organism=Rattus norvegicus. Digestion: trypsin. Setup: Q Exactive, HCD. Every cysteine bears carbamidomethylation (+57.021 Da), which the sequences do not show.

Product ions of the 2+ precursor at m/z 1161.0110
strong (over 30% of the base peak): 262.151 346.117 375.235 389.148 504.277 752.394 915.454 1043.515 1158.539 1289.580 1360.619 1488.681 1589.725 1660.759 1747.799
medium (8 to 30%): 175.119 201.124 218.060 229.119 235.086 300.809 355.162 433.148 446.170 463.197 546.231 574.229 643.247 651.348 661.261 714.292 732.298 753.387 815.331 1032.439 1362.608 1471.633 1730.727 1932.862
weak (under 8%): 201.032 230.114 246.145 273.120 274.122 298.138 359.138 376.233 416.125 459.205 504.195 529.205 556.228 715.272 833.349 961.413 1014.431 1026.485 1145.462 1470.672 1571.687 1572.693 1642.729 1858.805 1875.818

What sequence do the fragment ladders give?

The precursor appears at m/z 1161.0110 with charge 2+; its neutral mass is 2320.007 Da.

In the y series, reading runs from the C-terminus and begins at water plus a proton (19.018):
y1 175.119: +156.101 = R
y2 262.151: +87.032 = S
y3 375.235: +113.084 = L/I
y4 504.277: +129.042 = E
y5 651.348: +147.071 = F
y6 752.394: +101.046 = T
y7 915.454: +163.060 = Y
y8 1043.515: +128.061 = Q
y9 1158.539: +115.024 = D
y10 1289.580: +131.041 = M
y11 1360.619: +71.039 = A
y12 1488.681: +128.062 = Q
y13 1589.725: +101.044 = T
y14 1660.759: +71.034 = A
y15 1747.799: +87.040 = S
y17 1932.862: +185.063 = a gap that may be A + N, or G + Q (this step gives no order)
Beyond the last y ion, up to the whole peptide (MH+): 388.15 = residues left unassigned

b series read N-terminus first; origin at a proton (1.007):
b2 229.119: +228.112 = a gap that may be D + L/I, or E + V, or M + P (this step gives no order)
b3 389.148: +160.029 = C(+57.02)
b4 446.170: +57.022 = G
b5 574.229: +128.059 = Q
b6 661.261: +87.032 = S
b7 732.298: +71.037 = A
b8 833.349: +101.051 = T
b9 961.413: +128.064 = Q
b10 1032.439: +71.026 = A

Result: <gap 228.112>CGQSATQAMDQYTFELSR, incomplete where a mass is shown. Leu and Ile weigh the same, so both are written L.

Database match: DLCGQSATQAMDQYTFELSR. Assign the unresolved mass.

Gap 228.112 -> DL (228.111)
Its calculated mass is 2320.010 Da, and the precursor gives 2320.007.

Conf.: 0.99
Assignments: y1 (175.119) | a2 (201.124) | internal CG (218.060) | b2 (229.119) | internal TQ (230.114) | y2 (262.151) | internal GQS (273.120) | internal LC (274.122) | internal CGQ (346.117) | y3 (375.235) | b3 (389.148) | internal CGQS (433.148) | b4 (446.170) | internal LCGQ (459.205) | y4 (504.277) | a5 (546.231) | b5 (574.229) | b6-H2O (643.247) | y5 (651.348) | b6 (661.261) | b7-H2O (714.292) | b7-NH3 (715.272) | b7 (732.298) | y6 (752.394) | b8-H2O (815.331) | b8 (833.349) | y7 (915.454) | b9 (961.413) | b10-H2O (1014.431) | y8-NH3 (1026.485) | b10 (1032.439) | y8 (1043.515) | b11-H2O (1145.462) | y9 (1158.539) | y10 (1289.580) | y11 (1360.619) | y12-H2O (1470.672) | y12 (1488.681) | y13-NH3 (1572.693) | y13 (1589.725) | y14 (1660.759) | y15 (1747.799) | y17 (1932.862)